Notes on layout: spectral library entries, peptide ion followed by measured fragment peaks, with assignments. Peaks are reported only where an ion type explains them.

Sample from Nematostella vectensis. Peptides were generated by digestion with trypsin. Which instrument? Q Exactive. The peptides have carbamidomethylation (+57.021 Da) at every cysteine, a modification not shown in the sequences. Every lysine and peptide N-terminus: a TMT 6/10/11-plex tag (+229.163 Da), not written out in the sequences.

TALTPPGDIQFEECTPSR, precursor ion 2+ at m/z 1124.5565
112.087 4 immonium R-17
120.081 9 immonium F
133.042 6 immonium C(cam)
158.092 4 y1-17
175.118 20 y1
230.169 100 whole tag
270.107 7 internal PGD
303.222 13 a1
331.216 39 b1
342.175 10 y3-17
359.201 11 y3
367.159 9 internal PPGD
374.259 17 a2
384.243 5 b2-18
402.253 73 b2
487.343 19 a3
515.337 88 b3
588.389 15 a4
598.372 11 b4-18
616.384 76 b4
620.279 9 y5
749.323 6 y6
816.868 12 y14^2+
982.538 8 b8
1025.425 4 y8
1153.486 5 y9
1266.573 22 y10
1438.609 5 y12
1535.659 6 y13
1615.713 11 y14-17
1632.724 31 y14
Confidence: 99%

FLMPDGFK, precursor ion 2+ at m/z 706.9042
120.080 20 immonium F
230.169 100 whole tag
349.242 9 a1
376.274 33 y1
377.237 25 b1
490.322 42 b2
580.364 34 y3
621.358 21 b3
792.441 31 y5
833.434 14 b5
923.480 12 y6
Confidence: 90%